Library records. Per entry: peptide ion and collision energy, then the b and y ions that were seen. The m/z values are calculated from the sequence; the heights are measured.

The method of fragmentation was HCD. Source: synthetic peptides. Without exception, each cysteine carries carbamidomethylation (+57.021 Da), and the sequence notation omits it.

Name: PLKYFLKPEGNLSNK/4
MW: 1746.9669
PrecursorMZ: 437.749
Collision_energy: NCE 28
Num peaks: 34
147.113 23 y1
174.598 3 y3++
211.144 20 b2
231.140 9 y4++
251.655 3 b4++
261.156 16 y2
325.189 4 b5++
339.239 12 b3
348.188 100 y3
381.731 11 b6++
391.894 9 b10+++
416.231 3 y11+++
429.719 11 y8++
429.908 18 b11+++
445.779 8 b7++
461.272 49 y4
493.767 8 y9++
496.613 3 b13+++
502.302 8 b4
513.284 7 y13+++
550.309 9 y10++
550.979 13 y14+++
558.826 3 b9++
575.315 7 y5
587.337 29 b10++
623.843 6 y11++
632.336 9 y6
644.358 52 b11++
649.371 5 b5
700.900 6 b12++
705.375 12 y12++
762.455 10 b6
858.432 10 y8
890.550 3 b7

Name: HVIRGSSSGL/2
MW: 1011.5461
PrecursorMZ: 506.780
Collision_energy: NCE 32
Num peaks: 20
132.102 12 y1
189.123 14 y2
237.135 38 b2
276.155 3 y3
282.174 1 b5++
325.690 3 b6++
350.219 2 b3
363.187 1 y4
369.206 7 b7++
412.722 12 b8++
441.233 17 b9++
506.320 3 b4
563.341 1 b5
650.373 3 b6
663.342 13 y7
737.405 5 b7
776.426 100 y8
824.437 7 b8
875.495 66 y9
881.459 17 b9

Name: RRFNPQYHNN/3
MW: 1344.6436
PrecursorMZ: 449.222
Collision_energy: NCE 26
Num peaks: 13
133.061 11 y1
247.104 22 y2
287.664 4 b4++
336.190 2 b5++
384.163 4 y3
386.672 4 y6++
400.220 19 b6++
481.751 51 b7++
547.226 2 y4
550.281 100 b8++
607.302 17 b9++
772.337 2 y6
962.495 5 b7

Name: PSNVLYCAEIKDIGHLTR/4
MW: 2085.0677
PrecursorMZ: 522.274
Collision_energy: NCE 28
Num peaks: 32
175.119 14 y1
185.092 35 b2
263.658 20 y4++
276.167 11 y2
299.135 29 b3
348.711 64 y6++
351.545 9 y9+++
389.251 33 y3
398.203 57 b4
406.225 8 y7++
418.238 13 y11+++
470.272 38 y8++
471.582 24 y12+++
511.287 54 b5
525.936 46 y13+++
526.814 30 y9++
563.631 55 y14+++
566.615 12 b15+++
583.331 23 y5
591.336 40 y10++
596.654 12 y15+++
604.310 12 b16+++
626.854 90 y11++
634.668 17 y16+++
663.679 37 y17+++
674.351 22 b6
695.837 26 b12++
706.869 96 y12++
788.401 100 y13++
811.442 15 y7
844.943 82 y14++
894.477 12 y15++

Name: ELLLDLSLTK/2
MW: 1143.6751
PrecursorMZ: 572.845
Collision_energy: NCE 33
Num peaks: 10
147.113 16 y1
243.134 49 b2
248.160 34 y2
356.218 13 b3
361.245 16 y3
448.277 26 y4
561.361 70 y5
676.388 96 y6
789.472 100 y7
902.556 82 y8

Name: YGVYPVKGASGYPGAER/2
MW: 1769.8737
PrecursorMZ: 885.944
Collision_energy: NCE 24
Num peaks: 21
175.119 10 y1
320.160 29 b3
483.224 7 b4
529.273 10 y5
546.775 6 y11++
580.277 7 b5
644.836 100 y13++
679.345 9 b6
692.336 4 y6
726.367 56 y14++
749.358 9 y7
775.902 7 y15++
804.412 12 y16++
807.440 9 b7
836.390 9 y8
907.427 9 y9
964.448 63 y10
1092.543 23 y11
1191.612 6 y12
1288.664 61 y13
1596.769 5 b16

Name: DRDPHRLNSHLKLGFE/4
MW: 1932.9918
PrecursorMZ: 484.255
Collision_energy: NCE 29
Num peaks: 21
148.060 30 y1
272.135 2 b2
295.129 2 y2
387.162 42 b3
389.191 1 b6++
410.203 2 b10+++
422.240 2 y7++
465.234 1 y4
484.269 100 y12+++
490.596 2 b12+++
516.620 47 y13+++
546.271 2 b9++
547.297 4 b14+++
579.319 1 y10++
593.329 5 y5
596.320 11 b15+++
614.800 4 b10++
657.370 1 y11++
671.342 2 b11++
706.413 3 y6
725.899 2 y12++

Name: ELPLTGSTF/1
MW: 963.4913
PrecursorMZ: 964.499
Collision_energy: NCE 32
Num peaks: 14
166.086 8 y1
243.134 50 b2
267.134 41 y2
340.187 43 b3
354.166 9 y3
453.271 10 b4
512.235 39 y5
554.318 8 b5
611.340 5 b6
625.319 7 y6
698.372 4 b7
722.372 100 y7
799.420 1 b8
835.456 1 y8

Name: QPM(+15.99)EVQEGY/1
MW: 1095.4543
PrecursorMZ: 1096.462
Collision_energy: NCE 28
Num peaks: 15
182.081 19 y1
226.119 16 b2
239.103 37 y2
368.145 15 y3
373.154 19 b3
496.204 100 y4
502.197 26 b4
595.272 23 y5
601.265 85 b5
724.315 6 y6
729.324 33 b6
858.366 39 b7
871.350 17 y7
915.388 17 b8
968.403 35 y8

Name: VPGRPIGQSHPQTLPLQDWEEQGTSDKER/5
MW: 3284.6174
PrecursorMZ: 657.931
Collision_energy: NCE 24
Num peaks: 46
175.119 4 y1
197.128 3 b2
304.162 2 y2
339.208 8 b7++
396.696 2 y7++
418.895 2 b12+++
432.257 2 y3
452.577 9 b13+++
455.541 5 y11+++
460.725 4 y8++
490.272 15 b14+++
493.883 3 y12+++
515.283 7 b10++
522.623 9 b15+++
525.247 16 y9++
536.569 5 y13+++
547.283 1 y4
560.318 2 b16+++
589.768 32 y10++
603.004 1 b17+++
606.615 24 y15+++
627.839 4 b12++
634.315 2 y5
641.346 2 b18+++
644.310 2 y16+++
678.363 25 b13++
682.807 37 y11++
734.905 100 b14++
740.321 89 y12++
753.029 15 y19+++
783.431 3 b15++
789.401 1 b21+++
792.385 11 y7
804.350 44 y13++
839.973 39 b16++
851.094 1 b23+++
860.892 9 y14++
904.002 5 b17++
909.419 30 y15++
920.443 4 y8
961.516 11 b18++
965.961 2 y16++
1016.485 3 y17++
1029.559 3 b10
1049.486 5 y9
1178.528 2 y10

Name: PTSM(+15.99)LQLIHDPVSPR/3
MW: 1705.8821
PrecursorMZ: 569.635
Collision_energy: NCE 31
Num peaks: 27
175.119 7 y1
199.108 22 b2
272.172 6 y2
278.166 3 y5++
286.140 3 b3
359.204 7 y3
404.209 26 y7++
433.175 5 b4
458.272 3 y4
460.751 3 y8++
517.293 7 y9++
519.276 14 b9++
546.259 4 b5
555.325 100 y5
576.790 21 b10++
581.322 6 y10++
637.864 8 y11++
670.352 30 y6
674.318 10 b6
711.382 7 y12++
754.898 34 y13++
787.402 11 b7
805.422 27 y14++
807.411 28 y7
900.486 5 b8
920.495 11 y8
1033.579 5 y9

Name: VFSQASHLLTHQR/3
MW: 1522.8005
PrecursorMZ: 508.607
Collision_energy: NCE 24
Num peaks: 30
175.119 1 y1
220.622 1 y3++
247.144 12 b2
271.146 1 y4++
303.178 1 y2
327.688 1 y5++
334.176 1 b3
379.185 1 b7++
384.230 1 y6++
435.727 1 b8++
440.236 1 y3
452.759 1 y7++
462.235 1 b4
492.269 1 b9++
496.275 2 y8++
531.794 6 y9++
533.272 1 b5
541.284 3 y4
595.823 5 y10++
611.322 1 b11++
639.339 100 y11++
654.368 2 y5
675.352 1 b12++
712.873 30 y12++
757.363 1 b7
767.452 1 y6
870.447 1 b8
904.511 1 y7
991.543 1 y8
1062.580 1 y9

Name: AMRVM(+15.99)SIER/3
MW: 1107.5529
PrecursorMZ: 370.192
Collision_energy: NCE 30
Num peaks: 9
175.119 100 y1
304.162 46 y2
417.246 61 y3
453.745 24 y7++
458.254 8 b4
504.278 76 y4
519.265 50 y8++
605.290 3 b5
692.322 3 b6